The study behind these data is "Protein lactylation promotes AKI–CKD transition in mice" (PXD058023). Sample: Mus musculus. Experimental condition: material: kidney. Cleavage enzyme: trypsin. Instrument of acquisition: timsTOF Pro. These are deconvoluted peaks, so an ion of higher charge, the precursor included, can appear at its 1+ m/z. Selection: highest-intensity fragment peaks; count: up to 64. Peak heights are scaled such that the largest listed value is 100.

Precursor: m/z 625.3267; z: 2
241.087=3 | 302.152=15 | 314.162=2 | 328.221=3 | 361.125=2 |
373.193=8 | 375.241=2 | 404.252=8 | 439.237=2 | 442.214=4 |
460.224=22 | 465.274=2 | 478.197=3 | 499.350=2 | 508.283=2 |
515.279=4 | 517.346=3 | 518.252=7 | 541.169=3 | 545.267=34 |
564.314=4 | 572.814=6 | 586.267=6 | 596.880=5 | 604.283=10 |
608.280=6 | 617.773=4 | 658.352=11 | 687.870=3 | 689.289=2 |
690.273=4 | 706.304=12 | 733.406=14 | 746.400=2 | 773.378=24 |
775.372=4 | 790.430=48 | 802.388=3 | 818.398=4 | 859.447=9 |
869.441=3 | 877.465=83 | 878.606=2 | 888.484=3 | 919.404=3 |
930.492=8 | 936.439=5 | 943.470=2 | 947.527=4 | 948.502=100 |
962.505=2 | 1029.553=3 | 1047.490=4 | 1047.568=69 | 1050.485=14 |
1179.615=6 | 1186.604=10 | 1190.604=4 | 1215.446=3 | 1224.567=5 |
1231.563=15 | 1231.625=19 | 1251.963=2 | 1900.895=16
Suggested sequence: AMVASGSELGK(+72.02)K [85%] / AMVASGSELGKK(+72.02) [5%]
Monoisotopic mass: 1248.6384 Da
Precursor error: +0.4 ppm
Explained intensity: 59%
Backbone bonds with an ion: 7 of 11
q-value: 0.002
Protein's organism: Mus musculus
Annotation, assuming the first: y9 948.502, y8 877.465, y10 1047.568, y7 790.430, b5 460.224, b3 302.152, y6 733.406, b7 604.283, y8-H2O 859.447, y9-H2O 930.492, y3 404.252, b4 373.193, b7-H2O 586.267, y10-H2O^2 515.279, b5-H2O 442.214, y10-H2O 1029.553, y8^2 439.237